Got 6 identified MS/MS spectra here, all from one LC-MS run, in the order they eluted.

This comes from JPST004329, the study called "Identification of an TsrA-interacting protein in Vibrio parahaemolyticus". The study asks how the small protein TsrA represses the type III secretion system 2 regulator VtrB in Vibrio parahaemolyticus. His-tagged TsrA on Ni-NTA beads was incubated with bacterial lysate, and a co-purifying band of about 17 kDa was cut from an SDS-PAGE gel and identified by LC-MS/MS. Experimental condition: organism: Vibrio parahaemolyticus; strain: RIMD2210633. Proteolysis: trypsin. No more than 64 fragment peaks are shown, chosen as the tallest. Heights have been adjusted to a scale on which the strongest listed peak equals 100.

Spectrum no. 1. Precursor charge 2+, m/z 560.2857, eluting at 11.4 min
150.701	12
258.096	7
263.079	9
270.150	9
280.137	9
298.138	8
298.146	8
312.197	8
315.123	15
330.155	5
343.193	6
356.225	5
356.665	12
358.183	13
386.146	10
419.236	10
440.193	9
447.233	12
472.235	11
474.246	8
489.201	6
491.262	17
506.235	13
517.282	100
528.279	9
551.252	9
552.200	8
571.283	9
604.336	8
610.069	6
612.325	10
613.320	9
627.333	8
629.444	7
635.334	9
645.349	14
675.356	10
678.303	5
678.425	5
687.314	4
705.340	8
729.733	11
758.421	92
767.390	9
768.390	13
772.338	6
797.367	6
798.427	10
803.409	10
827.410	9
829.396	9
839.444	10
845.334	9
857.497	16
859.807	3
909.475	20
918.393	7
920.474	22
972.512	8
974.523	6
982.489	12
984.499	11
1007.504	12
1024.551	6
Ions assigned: y4 at 517.282 | p-CH4SO++ at 528.279 | y5 at 645.349 | y6 at 758.421 | y7 at 857.497 | y8 at 972.512
Proposed sequence: M(ox)DVIQPC(cam)IK (0.98)
Formula: C47H82N12O15S2
Order not fixed by the main ion series: P6-K9

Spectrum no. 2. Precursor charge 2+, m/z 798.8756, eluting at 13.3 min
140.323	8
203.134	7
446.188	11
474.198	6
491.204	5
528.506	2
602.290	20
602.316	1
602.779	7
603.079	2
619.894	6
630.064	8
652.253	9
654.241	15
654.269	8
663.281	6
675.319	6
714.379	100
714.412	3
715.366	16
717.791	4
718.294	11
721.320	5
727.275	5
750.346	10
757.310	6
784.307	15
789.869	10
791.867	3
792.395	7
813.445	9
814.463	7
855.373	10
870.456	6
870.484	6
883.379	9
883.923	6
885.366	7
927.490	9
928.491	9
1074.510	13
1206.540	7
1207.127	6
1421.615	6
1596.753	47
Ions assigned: y11++ at 602.290 | b5-H2O at 652.253 | b6-CH4SO at 663.281 | y6 at 714.379 | b6 at 727.275 | b7 at 784.307 | p-H2O++ at 789.869 | y7 at 813.445 | a8 at 855.373 | y8 at 870.456 | b8 at 883.379 | y9 at 927.490 | y9 isotope at 928.491 | y10 at 1074.510
Proposed sequence: VMYEM(ox)GGVPEELAR (0.90)
Formula: C68H109N17O23S2
Order not fixed by the main ion series: V1-Y3, P9-R14

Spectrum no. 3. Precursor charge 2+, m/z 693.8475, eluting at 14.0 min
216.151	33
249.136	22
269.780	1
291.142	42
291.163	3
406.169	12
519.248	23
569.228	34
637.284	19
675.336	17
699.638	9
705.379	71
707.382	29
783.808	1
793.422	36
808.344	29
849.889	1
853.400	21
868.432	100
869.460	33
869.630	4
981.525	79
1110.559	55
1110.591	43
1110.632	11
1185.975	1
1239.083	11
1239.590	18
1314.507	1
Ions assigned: b4 at 519.248 | y6 at 705.379 | y7 at 868.432 | y8 at 981.525 | y9 at 1110.559 | y10 at 1239.590
Proposed sequence: FEEIYTDLQTK (0.99)
Formula: C63H95N13O22
Order not fixed by the main ion series: T6-K11

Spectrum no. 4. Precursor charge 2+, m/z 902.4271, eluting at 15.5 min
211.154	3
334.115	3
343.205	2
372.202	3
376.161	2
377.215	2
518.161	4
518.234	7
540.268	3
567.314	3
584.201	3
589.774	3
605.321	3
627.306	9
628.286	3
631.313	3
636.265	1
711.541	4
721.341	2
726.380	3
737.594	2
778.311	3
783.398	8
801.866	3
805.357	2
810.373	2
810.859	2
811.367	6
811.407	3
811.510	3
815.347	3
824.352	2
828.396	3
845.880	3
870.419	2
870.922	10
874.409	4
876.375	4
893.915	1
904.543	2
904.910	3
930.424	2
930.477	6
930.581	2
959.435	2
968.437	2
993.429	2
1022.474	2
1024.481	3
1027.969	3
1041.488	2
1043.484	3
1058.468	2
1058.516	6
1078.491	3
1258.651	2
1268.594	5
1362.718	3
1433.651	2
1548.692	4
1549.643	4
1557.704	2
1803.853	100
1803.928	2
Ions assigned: b5 at 518.234 | y4 at 540.268 | b6-CH4SO at 567.314 | y5 at 627.306 | b6 at 631.313 | y6 at 726.380 | y7 at 783.398 | y14-NH3++ at 801.866 | y14++ at 810.373 | y15++ at 845.880 | b8 at 874.409 | p-NH3++ at 893.915 | y9-NH3 at 1041.488 | y9 at 1058.516 | b10 at 1078.491 | y11-H2O at 1268.594 | y12 at 1433.651 | y13 at 1548.692 | p at 1803.853
Proposed sequence: LAADM(ox)LDQFGVSYETK (0.99)
Formula: C79H122N18O28S
Order not fixed by the main ion series: Y13-K16

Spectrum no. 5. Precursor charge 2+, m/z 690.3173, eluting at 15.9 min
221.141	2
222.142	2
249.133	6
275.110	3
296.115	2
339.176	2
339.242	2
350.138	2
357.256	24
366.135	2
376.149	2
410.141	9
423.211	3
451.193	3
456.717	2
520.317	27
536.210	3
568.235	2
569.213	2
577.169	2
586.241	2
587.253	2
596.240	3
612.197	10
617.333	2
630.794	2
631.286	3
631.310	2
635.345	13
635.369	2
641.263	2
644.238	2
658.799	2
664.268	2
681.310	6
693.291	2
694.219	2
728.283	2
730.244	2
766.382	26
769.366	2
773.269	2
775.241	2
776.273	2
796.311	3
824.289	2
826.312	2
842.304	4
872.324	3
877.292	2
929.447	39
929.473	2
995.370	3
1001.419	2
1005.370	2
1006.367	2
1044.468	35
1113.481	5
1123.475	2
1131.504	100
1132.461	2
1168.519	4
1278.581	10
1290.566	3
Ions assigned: y3-H2O at 339.242 | int. FSD at 350.138 | y3 at 357.256 | int. DYM at 410.141 | b4 at 451.193 | y7-NH3++ at 456.717 | y4 at 520.317 | b5-H2O at 596.240 | y5-H2O at 617.333 | y10-H2O++ at 630.794 | y10-NH3++ at 631.286 | y5 at 635.345 | p-H2O++ at 681.310 | y6 at 766.382 | b7-H2O at 842.304 | y7 at 929.447 | b8-H2O at 1005.370 | b8-H2O isotope at 1006.367 | y8 at 1044.468 | y9-H2O at 1113.481 | y9 at 1131.504 | y10 at 1278.581
Proposed sequence: TFSDYMDYPLK (0.99)
Formula: C64H90N12O20S
Order not fixed by the main ion series: P9-K11

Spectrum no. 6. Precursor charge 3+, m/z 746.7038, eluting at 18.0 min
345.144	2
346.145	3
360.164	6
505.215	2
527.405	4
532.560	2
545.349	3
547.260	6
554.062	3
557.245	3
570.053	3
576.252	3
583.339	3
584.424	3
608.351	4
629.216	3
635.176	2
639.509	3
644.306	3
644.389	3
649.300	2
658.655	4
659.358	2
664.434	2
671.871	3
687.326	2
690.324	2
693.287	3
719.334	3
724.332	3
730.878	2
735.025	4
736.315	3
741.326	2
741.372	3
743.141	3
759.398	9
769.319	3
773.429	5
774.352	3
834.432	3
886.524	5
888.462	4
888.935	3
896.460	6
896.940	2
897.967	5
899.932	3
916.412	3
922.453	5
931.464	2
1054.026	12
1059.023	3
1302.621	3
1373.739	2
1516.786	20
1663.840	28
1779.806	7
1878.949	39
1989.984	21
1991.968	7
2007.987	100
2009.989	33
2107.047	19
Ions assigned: int. ESQ at 345.144 | b3 at 360.164 | b5-H2O at 557.245 | y5 at 644.389 | b14-H2O++ at 724.332 | y6 at 773.429 | y7 at 886.524 | y16++ at 896.460 | y17-NH3++ at 931.464 | y19++ at 1054.026 | y14 at 1516.786 | y15 at 1663.840 | y17 at 1878.949 | y18-H2O at 1989.984 | y18 at 2007.987 | y19 at 2107.047
Proposed sequence: MVESQFGSGGDKELEWLIGR (0.90)
Formula: C98H152N26O32S
Order not fixed by the main ion series: G7-E13, W16-R20